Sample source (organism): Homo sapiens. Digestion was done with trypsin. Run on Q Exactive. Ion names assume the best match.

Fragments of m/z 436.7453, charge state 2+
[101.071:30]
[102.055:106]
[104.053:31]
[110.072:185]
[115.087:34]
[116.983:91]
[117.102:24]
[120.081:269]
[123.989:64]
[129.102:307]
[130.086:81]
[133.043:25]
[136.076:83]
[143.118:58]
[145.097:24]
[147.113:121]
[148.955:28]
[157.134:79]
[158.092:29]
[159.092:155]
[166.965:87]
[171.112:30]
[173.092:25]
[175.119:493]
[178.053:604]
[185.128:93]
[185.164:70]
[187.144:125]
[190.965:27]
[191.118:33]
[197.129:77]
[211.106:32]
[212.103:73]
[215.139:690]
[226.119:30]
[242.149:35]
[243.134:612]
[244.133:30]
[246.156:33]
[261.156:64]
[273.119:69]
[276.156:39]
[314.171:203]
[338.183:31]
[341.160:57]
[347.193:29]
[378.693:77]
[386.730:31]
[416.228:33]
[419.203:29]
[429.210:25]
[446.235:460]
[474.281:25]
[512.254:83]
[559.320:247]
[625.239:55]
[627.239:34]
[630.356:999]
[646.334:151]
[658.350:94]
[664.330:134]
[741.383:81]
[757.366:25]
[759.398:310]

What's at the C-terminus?
Residue: arginine (R).

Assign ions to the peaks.
630.36 y(6)
215.14 a(2)
243.13 b(2)
175.12 y(1)
446.24 y(4)
759.40 y(7)
559.32 y(5)
314.17 b(3)
102.06 immonium E
185.13 int. AL
741.38 y(7)-H2O
157.13 int. AL-CO
273.12 y(2)-NH3
143.12 int. LG-CO
242.15 int. ALG
171.11 int. LG
158.09 y(1)-NH3
429.21 y(4)-NH3

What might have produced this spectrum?
LEALGVDR (99%)

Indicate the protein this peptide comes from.
Coiled-coil domain-containing protein 43 (CCDC43, Q96MW1), residues 30 to 37.

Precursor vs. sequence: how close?
The theoretical m/z is 436.7454, which gives an error of -0.3 ppm.

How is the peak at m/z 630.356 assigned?
m/z 630.356 = y(6); the last 6 residues (ALGVDR), charge 1+.

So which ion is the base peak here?
The ion y(6) gives the peak at m/z 630.356; it corresponds to the last 6 residues (ALGVDR), charge 1+.